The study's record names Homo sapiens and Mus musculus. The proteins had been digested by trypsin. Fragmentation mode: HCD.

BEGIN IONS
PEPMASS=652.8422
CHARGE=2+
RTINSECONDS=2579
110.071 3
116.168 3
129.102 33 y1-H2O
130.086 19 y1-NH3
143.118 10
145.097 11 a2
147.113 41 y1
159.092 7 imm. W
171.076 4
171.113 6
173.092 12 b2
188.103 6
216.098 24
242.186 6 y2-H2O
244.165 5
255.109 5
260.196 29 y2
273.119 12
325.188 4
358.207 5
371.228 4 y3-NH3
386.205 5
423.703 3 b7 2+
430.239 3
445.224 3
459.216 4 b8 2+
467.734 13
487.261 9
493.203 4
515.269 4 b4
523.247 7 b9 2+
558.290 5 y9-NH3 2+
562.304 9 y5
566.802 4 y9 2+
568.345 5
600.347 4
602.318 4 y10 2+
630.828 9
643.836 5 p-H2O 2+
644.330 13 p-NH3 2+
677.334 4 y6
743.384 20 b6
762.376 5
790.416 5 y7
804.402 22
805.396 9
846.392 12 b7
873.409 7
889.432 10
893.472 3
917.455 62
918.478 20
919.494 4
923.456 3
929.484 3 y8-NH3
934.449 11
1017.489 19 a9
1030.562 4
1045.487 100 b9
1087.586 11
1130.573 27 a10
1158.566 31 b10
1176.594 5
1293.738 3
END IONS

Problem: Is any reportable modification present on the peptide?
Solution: No reportable modification.

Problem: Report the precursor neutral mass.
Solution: 1303.670 Da, which is the difference m/z − 1.00728 multiplied by 2.

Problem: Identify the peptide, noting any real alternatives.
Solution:
1. TAWRLDCAQLK: 99%

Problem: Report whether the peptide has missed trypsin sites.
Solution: 1, after R4.

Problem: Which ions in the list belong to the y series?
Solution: y1, y2, y5, y6, y7, y9 and y10.